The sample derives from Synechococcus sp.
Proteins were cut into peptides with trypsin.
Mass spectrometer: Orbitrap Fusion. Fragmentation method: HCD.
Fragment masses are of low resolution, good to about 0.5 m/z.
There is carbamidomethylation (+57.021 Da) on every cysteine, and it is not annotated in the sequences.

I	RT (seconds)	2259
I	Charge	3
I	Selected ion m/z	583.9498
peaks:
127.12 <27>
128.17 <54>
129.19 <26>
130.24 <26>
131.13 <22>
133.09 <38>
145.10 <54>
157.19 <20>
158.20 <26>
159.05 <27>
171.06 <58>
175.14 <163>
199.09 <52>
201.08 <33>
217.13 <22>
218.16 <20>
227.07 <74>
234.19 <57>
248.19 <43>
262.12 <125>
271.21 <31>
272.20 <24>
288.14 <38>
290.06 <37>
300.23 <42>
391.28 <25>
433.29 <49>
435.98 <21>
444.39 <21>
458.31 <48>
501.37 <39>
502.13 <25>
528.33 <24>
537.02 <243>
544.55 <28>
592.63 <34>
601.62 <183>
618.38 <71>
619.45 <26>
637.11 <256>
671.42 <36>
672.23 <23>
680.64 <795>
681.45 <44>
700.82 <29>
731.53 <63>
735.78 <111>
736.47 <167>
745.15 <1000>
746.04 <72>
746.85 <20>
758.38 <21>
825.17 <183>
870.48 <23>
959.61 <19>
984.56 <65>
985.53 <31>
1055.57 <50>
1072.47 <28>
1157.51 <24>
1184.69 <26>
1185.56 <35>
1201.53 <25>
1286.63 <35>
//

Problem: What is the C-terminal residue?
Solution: Arginine, written R.

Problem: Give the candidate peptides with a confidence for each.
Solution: TCESAEANRICGLIR, 99%

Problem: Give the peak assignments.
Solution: y1-H2O 157.19 | y1-NH3 158.20 | y1 175.14 | a2 234.19 | b2 262.12 | y2-NH3 271.21 | y2 288.14 | b3 391.28 | y7^2+ 444.39 | y4 458.31 | y9^2+ 537.02 | y10^2+ 601.62 | y5 618.38 | y5 isotope 619.45 | y11^2+ 637.11 | y12^2+ 680.64 | y6 731.53 | y13-H2O^2+ 735.78 | y13^2+ 745.15 | y14^2+ 825.17 | y7-NH3 870.48 | y8-NH3 984.56 | y8-NH3 isotope 985.53 | y9-NH3 1055.57 | y10-NH3 1184.69

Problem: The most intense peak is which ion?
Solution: Ion y13^2+ is the peak at m/z 745.15: the last 13 residues (ESAEANRICGLIR), charge 2+.

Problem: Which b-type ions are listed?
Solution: b2 and b3.

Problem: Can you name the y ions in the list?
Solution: y1, y2, y4, y5, y6, y7, y9, y10, y11, y12, y13 and y14.